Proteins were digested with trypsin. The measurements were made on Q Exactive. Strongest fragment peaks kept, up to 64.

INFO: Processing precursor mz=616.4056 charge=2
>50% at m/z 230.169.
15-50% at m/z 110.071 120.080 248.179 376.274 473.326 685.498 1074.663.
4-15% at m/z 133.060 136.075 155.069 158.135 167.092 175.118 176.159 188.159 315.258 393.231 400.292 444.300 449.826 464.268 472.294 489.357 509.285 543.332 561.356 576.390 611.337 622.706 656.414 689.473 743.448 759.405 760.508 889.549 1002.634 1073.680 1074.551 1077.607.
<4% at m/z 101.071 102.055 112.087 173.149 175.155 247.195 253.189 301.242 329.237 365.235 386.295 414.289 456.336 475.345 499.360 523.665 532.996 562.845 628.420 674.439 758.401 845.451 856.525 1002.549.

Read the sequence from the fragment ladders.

The precursor appears at m/z 616.4056 with charge 2+; its neutral mass is 1230.797 Da.

y series from the C-terminal end, starting value H2O + H+ (19.018):
y1 376.274: +357.256 = K(+229.16)
y2 489.357: +113.083 = L/I
y3 576.390: +87.033 = S
y4 689.473: +113.083 = L/I
y5 760.508: +71.035 = A
y6 889.549: +129.041 = E
Taking the last y ion from MH+ leaves 342.25 = L/I with the terminal +229.16

From a start of one proton (1.007), the b ions read from the N-terminal end:
b2 472.294: +471.287 = a gap that could be E + L/I, after taking off the terminal +229.16
b3 543.332: +71.038 = A
b4 656.414: +113.082 = L/I
b5 743.448: +87.034 = S
b6 856.525: +113.077 = L/I
The gap from the last b ion to the whole peptide (MH+, less water) is 357.27, which corresponds to K(+229.16)

The spectrum matches [TMT6plex]-LEALSLK[TMT6plex], whose calculated mass is 1230.795 Da. The mass differences alone cannot distinguish L from I.

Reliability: secure
Peak labels: 102.06 -> immonium E, 230.17 -> tag ion, 315.26 -> a1, 376.27 -> y1, 444.30 -> a2, 472.29 -> b2, 489.36 -> y2, 543.33 -> b3, 576.39 -> y3, 628.42 -> a4, 656.41 -> b4, 689.47 -> y4, 743.45 -> b5, 760.51 -> y5, 856.53 -> b6, 889.55 -> y6